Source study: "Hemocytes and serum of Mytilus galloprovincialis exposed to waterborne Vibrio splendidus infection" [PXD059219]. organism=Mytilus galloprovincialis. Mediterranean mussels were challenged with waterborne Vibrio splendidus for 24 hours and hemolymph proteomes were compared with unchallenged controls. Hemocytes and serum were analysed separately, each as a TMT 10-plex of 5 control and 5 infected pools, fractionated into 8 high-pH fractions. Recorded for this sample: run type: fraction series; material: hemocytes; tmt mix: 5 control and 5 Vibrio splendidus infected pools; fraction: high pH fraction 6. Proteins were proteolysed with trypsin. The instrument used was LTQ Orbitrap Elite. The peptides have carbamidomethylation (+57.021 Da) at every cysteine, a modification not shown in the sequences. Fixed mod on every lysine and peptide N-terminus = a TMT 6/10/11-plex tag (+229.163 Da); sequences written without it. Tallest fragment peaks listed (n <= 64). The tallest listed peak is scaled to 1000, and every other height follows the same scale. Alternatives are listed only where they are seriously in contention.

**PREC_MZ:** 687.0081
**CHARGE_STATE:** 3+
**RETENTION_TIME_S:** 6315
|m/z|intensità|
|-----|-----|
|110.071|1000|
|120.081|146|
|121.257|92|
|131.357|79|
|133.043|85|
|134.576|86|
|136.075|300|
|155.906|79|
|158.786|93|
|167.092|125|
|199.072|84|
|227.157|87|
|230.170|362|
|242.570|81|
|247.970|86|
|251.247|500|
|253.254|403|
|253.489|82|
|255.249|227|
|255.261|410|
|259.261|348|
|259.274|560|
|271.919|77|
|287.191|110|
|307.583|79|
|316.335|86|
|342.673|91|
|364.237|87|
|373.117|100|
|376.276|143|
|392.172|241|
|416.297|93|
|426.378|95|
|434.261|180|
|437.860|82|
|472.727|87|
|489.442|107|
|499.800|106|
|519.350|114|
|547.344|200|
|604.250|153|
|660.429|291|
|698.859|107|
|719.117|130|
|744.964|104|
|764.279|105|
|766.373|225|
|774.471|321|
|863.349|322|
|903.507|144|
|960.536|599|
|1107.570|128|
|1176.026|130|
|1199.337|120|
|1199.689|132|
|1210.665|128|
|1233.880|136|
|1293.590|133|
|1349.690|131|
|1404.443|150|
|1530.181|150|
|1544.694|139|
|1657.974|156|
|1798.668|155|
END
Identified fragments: 392.172 y3 +CGR; 604.250 y5 +PD; 764.279 y6 +C; 863.349 y7 +V; 287.191 b1 +G; 434.261 b2 +F; 547.344 b3 +L; 660.429 b4 +L; 774.471 b5 +N; 903.507 b6 +E; 960.536 b7 +G; 519.350 a3; 373.117 internal-CPD; 110.071 Imm-H; 120.081 Imm-F; 133.043 Imm-C(cam); 230.170 tag ion
Leading candidate: GFLLNEGHVVCPDCGR (confidence 99%)
PTMs: only the fixed ones | Molecular formula: C85[13C]4H140N25[15N]O26S2 | Calculated mass: 2057.9978 Da | Precursor mass error: +2.3 ppm | Intensity explained: 38% | Bonds covered: 11 of 15 | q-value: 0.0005 | Source protein: Uncharacterized protein (MGAL_10B031643, A0A8B6FV73) | Protein's organism: Mytilus galloprovincialis | Observed mass: 2058.002 Da